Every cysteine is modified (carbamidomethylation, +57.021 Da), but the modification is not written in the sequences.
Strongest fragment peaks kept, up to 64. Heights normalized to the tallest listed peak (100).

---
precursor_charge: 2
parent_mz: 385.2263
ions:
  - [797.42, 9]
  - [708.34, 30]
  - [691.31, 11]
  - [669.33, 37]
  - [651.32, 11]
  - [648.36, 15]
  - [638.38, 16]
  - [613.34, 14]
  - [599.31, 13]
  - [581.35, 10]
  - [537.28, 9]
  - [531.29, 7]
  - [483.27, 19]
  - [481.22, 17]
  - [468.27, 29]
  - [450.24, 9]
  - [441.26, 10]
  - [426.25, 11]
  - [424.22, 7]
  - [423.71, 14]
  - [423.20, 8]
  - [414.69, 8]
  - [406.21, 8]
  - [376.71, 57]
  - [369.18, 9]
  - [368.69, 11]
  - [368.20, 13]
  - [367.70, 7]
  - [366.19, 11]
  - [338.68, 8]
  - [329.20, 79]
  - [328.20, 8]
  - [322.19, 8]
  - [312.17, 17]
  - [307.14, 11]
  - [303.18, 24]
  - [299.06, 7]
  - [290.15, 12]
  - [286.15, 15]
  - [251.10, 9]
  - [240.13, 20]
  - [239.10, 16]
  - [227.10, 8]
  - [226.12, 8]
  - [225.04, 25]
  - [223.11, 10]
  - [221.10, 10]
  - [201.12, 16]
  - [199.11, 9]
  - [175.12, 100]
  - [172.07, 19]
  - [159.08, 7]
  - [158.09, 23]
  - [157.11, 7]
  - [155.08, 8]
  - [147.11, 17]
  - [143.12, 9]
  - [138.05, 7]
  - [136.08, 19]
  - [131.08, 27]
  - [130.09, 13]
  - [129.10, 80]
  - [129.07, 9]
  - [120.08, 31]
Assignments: y1 (175.12); y3 (329.20); y6 2+ (328.20); b2 (172.07); b4 (441.26); y1-H2O (157.11); y1-NH3 (158.09); y3-NH3 (312.17); y4-NH3 (468.27); y5-NH3 (581.35); y6-NH3 (638.38); p-NH3 2+ (376.71)
Ranking:
- NGLRPGR [90%]
Calculated mass: 768.4355 Da
Precursor error: +3.3 ppm
Backbone bonds with an ion: 4 of 6
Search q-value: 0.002

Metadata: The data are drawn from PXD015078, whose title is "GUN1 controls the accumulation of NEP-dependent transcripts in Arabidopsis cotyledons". The specimen is from Arabidopsis thaliana. Conditions of this sample: strain: Col-0; genotype: wild type; material: seedlings (cotyledons); treatment: none (no lincomycin); time: 6 days after sowing; extract: soluble protein fraction. Digestion protease: trypsin. The spectra were recorded on Q Exactive.